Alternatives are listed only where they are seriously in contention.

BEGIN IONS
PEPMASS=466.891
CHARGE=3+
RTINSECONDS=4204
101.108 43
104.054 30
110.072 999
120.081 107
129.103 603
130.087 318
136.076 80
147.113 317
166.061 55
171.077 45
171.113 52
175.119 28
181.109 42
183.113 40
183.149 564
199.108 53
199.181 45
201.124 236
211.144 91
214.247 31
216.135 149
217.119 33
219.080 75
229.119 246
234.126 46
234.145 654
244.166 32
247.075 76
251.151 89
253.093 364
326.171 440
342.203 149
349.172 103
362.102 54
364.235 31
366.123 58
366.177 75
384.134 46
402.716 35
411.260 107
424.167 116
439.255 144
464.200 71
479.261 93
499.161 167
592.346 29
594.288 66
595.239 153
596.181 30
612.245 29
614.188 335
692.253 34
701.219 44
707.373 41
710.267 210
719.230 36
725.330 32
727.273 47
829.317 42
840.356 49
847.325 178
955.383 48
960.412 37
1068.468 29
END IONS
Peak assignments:
  110.07 imm. H
  234.15 y2
  129.10 y1-H2O
  183.15 a2
  326.17 b3
  253.09 int. HD
  130.09 y1-NH3
  147.11 y1
  229.12 int. LD
  201.12 int. LD-CO
  710.27 y6
  847.33 y7
  499.16 int. HDMD
  595.24 y5
  216.14 y2-H2O
  342.20 int. LDL
  439.26 b4
  424.17 y7++
  411.26 a4
  349.17 y3
  479.26 int. DLIH
  211.14 b2
  251.15 int. IH
  247.08 int. DM
  219.08 int. DM-CO
  366.18 int. IHD
  464.20 y4
  362.10 int. DMD
  384.13 int. HDM
  101.11 imm. K
  829.32 y7-H2O
  960.41 y8
  402.72 b7++
  692.25 y6-H2O
  217.12 y2-NH3
  364.24 int. LIH
  104.05 imm. M
Peptide candidates:
1. PLDLIHDMDDSK (prob. 99%)
PTMs: none
Calculated mass: 1397.6497 Da
Backbone bonds with an ion: 10 of 11
Observed mass: 1397.651 Da
Order taken from the database: P1-L2

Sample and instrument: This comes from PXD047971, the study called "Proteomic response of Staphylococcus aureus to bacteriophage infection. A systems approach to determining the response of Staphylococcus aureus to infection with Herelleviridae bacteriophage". The sample under study is from Staphylococcus aureus. The digesting enzyme was trypsin. MS/MS acquired on Q Exactive HF.